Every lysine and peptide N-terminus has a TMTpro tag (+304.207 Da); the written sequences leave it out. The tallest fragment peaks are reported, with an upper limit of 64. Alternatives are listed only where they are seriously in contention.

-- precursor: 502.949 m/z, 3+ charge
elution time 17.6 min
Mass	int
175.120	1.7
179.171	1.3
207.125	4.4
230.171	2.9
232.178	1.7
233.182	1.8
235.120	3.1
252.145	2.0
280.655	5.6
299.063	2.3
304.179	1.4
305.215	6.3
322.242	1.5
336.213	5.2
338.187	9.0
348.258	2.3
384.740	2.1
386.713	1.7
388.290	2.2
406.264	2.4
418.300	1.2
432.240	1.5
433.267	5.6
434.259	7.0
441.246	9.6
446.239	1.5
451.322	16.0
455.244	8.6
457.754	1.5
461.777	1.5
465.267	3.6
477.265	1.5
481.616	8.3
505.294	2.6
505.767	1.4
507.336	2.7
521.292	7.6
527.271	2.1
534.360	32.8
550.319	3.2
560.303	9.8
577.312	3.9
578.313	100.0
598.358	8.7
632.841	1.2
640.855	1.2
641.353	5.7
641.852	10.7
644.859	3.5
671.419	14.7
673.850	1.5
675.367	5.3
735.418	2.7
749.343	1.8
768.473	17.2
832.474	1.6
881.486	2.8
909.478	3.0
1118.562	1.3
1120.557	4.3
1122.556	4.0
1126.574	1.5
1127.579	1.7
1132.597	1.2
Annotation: 451.322: y1 | 598.358: y2 | 735.418: y3 | 832.474: y4 | 465.267: y5++ | 434.259: b1 | 521.292: b2 | 578.313: b3 | 675.367: b4 | 909.478: b6 | 455.244: b6++ | 534.360: y2-CH4SO | 671.419: y3-CH4SO | 768.473: y4-CH4SO | 433.267: y5-CH4SO++ | 560.303: b3-H2O | 446.239: b6-H2O++ | 406.264: a1 | 550.319: a3 | 881.486: a6 | 481.616: precursor-CH4SO+++ | 207.125: internal PH-CO | 235.120: internal PH | 305.215: tag ion
Proposed peptide: ESGPPHM[+15.9949]K, probability 99%
Calculated monoisotopic mass: 1505.8157 Da; Intensity explained: 71%; Cleavages seen: 7 of 7; Observed mass: 1505.825 Da

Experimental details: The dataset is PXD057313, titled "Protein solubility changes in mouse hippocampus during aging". organism=Mus musculus. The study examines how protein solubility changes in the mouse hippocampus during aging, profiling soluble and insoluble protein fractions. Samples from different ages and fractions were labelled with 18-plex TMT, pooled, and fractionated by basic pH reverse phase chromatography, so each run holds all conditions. Recorded for this sample: run type: fraction series; material: hippocampus; fraction: 40. Peptides were generated by digestion with trypsin. Fragmentation by HCD; spectra measured on Orbitrap Exploris 480.